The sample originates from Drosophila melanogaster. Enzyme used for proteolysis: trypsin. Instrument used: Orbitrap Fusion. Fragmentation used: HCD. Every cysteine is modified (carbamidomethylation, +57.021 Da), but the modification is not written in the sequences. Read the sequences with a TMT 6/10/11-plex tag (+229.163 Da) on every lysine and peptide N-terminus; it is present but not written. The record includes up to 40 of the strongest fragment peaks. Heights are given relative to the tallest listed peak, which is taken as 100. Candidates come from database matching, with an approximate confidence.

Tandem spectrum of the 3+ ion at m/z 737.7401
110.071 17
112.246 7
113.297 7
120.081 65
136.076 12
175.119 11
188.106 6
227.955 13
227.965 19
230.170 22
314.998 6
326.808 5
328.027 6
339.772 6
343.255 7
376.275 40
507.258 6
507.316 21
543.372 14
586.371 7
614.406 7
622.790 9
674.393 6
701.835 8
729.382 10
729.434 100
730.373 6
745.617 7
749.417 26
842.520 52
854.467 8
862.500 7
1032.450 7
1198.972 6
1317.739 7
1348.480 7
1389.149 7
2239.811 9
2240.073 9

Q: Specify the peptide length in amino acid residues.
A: 16 residues long.

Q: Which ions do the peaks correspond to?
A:
376.275,y1+ +K
507.316,y2+ +M
749.417,y4+ +NQ
862.500,y5+ +I
343.255,b1+ +L
543.372,b3+ +TV
614.406,b4+ +A
729.434,b5+ +D
842.520,b6+ +I
120.081,imm(F)
230.170,intact tag

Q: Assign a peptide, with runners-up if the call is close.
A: {"LTVADIFGSSEINQMK": "99%"}

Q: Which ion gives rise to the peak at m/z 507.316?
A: m/z 507.316 = y2+; the last 2 residues (MK), charge 1+.